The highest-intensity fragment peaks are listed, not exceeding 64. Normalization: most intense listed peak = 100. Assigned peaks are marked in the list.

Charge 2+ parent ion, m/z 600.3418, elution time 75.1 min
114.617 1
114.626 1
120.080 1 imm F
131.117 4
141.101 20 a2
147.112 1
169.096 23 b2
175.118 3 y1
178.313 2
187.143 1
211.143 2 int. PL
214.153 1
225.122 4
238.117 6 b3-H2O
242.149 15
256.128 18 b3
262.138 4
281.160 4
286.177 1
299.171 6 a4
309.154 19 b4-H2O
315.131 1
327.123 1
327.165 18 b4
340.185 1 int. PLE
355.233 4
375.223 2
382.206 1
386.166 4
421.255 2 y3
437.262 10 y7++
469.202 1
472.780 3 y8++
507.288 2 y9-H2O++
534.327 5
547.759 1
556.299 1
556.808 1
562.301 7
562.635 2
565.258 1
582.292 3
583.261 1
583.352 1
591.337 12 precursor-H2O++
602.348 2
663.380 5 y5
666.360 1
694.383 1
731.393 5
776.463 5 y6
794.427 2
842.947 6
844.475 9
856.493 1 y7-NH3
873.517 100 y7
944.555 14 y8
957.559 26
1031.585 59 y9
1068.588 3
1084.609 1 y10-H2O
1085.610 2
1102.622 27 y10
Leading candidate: PASAPLELFVR, secure
Backbone bonds with an ion: 8 of 10; Precursor neutral mass: 1198.669 Da

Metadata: The study covers Yarrowia lipolytica and Rhodotorula toruloides. Conditions of this sample: strain: IFO0880; material: cells; method: label-free data-dependent acquisition, Orbitrap Fusion Lumos. For digestion, trypsin was used. Fragmentation was carried out by HCD.